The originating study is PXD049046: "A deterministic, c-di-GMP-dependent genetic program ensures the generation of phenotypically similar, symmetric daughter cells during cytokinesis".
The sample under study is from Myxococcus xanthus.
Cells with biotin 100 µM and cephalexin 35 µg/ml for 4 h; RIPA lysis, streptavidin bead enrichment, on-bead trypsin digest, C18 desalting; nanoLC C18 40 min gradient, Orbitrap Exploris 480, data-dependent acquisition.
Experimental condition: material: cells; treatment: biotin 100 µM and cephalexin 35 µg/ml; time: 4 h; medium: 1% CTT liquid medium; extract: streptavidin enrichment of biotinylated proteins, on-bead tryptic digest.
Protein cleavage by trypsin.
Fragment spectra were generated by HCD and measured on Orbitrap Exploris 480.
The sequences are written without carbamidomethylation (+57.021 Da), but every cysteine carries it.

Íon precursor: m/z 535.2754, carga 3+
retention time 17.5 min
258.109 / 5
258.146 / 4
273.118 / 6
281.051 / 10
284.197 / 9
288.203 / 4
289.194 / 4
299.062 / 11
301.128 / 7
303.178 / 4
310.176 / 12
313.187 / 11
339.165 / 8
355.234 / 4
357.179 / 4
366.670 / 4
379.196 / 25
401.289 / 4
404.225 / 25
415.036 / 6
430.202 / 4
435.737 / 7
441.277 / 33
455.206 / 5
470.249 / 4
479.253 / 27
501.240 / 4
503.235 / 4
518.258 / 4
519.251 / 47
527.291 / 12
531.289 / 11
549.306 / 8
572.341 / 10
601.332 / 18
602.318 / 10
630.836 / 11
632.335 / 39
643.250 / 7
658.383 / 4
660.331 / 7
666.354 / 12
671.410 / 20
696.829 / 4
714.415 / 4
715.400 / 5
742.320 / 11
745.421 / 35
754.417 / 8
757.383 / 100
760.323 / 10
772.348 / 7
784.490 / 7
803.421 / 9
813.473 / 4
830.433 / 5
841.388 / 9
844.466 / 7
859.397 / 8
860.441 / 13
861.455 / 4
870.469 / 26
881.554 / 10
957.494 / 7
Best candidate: EQKCDVVLIDTAGR [0.50]; alternatively EQKCDVVIIDTAGR [0.50]
The sequence fits with Ile and with Leu.
Peak annotations for the leading candidate: 258.11 is b2, 303.18 is y3, 404.23 is y4, 430.20 is b7²⁺, 501.24 is y5-H2O, 519.25 is y5, 632.34 is y6, 643.25 is b5-H2O, 742.32 is b6-H2O, 745.42 is y7, 760.32 is b6, 841.39 is b7-H2O, 859.40 is b7